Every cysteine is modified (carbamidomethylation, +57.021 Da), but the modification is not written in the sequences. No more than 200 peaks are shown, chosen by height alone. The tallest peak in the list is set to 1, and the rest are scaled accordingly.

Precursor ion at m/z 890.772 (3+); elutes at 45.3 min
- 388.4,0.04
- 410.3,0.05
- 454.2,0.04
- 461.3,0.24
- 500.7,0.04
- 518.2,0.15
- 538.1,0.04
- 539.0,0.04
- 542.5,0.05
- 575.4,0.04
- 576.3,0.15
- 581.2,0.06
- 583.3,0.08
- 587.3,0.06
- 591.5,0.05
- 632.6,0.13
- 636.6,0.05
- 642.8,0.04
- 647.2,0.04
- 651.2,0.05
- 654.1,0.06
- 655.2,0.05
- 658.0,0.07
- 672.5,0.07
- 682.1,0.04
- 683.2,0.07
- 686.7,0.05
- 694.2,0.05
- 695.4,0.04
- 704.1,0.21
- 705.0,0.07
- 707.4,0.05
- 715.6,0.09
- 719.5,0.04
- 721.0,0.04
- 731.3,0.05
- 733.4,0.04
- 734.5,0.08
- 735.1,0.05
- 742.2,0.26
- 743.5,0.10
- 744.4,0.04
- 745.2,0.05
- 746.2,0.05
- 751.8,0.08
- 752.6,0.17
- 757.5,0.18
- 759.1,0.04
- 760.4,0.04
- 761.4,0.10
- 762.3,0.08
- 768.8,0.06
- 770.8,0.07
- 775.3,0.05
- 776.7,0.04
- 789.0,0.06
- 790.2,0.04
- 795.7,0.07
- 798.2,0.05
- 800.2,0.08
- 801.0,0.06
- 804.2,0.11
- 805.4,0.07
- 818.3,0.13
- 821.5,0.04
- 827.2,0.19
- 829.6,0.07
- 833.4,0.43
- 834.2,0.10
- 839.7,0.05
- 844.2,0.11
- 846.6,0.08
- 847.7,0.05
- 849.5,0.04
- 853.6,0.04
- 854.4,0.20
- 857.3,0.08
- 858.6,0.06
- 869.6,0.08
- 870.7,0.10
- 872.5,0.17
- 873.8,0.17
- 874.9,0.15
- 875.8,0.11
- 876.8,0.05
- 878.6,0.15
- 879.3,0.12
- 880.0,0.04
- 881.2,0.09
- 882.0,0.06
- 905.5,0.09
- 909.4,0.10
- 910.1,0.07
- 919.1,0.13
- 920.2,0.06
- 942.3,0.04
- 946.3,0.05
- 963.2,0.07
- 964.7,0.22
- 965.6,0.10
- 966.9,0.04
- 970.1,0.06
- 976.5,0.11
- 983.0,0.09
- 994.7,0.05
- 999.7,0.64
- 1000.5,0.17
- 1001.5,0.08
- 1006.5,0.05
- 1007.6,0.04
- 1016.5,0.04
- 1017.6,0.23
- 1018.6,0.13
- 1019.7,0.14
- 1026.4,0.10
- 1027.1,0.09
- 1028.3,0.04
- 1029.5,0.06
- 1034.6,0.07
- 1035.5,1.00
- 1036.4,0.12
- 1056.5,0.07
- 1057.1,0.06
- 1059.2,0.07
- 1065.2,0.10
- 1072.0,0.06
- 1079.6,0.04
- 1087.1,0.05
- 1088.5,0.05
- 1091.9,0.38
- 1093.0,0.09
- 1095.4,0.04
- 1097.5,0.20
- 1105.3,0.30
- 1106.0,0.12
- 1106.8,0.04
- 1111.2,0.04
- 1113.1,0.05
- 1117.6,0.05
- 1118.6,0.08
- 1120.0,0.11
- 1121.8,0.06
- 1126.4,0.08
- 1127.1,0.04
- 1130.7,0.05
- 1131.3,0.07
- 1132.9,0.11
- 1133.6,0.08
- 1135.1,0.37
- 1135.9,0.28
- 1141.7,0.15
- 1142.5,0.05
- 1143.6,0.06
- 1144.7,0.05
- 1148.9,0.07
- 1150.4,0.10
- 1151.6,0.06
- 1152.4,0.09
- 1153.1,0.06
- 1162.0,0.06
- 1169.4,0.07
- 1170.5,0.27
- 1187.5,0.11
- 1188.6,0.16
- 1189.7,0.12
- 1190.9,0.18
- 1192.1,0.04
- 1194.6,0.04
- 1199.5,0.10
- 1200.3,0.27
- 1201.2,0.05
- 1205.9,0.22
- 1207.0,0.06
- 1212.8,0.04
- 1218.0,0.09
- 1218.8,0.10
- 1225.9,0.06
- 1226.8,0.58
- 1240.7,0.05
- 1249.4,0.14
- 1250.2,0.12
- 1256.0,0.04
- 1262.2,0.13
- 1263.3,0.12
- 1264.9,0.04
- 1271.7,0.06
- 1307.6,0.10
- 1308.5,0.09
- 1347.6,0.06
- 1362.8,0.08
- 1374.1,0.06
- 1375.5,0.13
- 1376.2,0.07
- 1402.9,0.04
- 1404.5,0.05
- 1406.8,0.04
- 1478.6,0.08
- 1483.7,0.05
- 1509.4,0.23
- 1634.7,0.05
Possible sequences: {"ATVESLAYQTKDVLDAMEKDSNIK via the M+1 peak": "about even, 55%", "ATVESLAYQTKDVLDAMEKDSN[+0.9840]IK": "less likely, 15%", "ATVESLAYQ[+0.9840]TKDVLDAMEKDSNIK": "less likely, 10%", "another sequence or form": "less likely, 20%"}
Measured neutral mass: 2669.294 Da (M+1 peak)
Fragment annotation, assuming the first: y9 at 1035.5, y17(2+) at 999.7, y7 at 833.4, y19(2+) at 1091.9, y20(2+) at 1135.1, b20(2+) at 1105.3, y4 at 461.3, b22(2+) at 1205.9, b13(2+) or y6 at 704.1, y15(2+) at 854.4, y5 at 576.3, y22(2+) at 1249.4, b23(2+) at 1262.2, b17(2+) at 919.1, y9 13C at 1036.4, b12 at 1307.6, y7 13C at 834.2, y21(2+) at 1199.5, y10 at 1150.4, b12 13C at 1308.5, y12 at 1362.8, b15 at 1634.7, b13 at 1406.8

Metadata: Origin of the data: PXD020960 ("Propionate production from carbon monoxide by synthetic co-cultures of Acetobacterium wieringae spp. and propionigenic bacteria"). The study covers Acetobacterium wieringae and Anaerotignum neopropionicum DSM 3847. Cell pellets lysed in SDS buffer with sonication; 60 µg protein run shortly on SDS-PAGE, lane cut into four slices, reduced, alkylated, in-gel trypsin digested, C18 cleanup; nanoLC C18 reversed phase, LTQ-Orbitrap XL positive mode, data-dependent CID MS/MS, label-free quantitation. Peptides were generated by digestion with trypsin. Ion dissociation was performed by CID. Fragment masses are of low resolution, good to about 0.5 m/z.